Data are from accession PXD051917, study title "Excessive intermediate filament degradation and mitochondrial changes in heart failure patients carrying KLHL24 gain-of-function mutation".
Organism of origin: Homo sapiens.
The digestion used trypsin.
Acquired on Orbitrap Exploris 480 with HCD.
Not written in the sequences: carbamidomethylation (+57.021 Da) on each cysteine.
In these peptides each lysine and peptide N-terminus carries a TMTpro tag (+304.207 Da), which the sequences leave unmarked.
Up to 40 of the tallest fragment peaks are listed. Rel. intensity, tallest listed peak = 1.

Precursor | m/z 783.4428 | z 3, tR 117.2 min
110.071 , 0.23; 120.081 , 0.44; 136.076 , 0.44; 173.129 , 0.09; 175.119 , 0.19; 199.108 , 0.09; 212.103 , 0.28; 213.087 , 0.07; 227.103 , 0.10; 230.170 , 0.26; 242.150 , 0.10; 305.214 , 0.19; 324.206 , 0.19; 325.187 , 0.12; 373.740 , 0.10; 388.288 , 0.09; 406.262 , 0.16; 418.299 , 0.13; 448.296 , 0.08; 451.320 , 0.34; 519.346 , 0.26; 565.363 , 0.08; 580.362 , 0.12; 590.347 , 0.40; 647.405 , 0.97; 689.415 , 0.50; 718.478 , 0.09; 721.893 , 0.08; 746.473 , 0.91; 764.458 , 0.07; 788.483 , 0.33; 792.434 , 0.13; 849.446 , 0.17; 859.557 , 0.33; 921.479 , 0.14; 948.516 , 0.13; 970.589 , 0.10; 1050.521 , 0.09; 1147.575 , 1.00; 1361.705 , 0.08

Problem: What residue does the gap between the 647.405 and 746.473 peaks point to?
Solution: The difference is 99.068, which corresponds to valine (V), residue mass 99.068.

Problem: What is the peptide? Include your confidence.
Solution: TLQVLQTLPEENYQVLR, probability 99%

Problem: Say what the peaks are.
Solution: {"Y immonium": 136.08, "y1": 175.12, "internal PE-CO": 199.11, "internal PE": 227.10, "internal LQ": 242.15, "intact tag": 305.21, "b1": 406.26, "b2": 519.35, "b3": 647.41, "a4": 718.48, "b4": 746.47, "y6": 792.43, "b5": 859.56, "y7": 921.48, "b6-NH3": 970.59, "y8": 1050.52, "y9": 1147.58, "y11": 1361.71}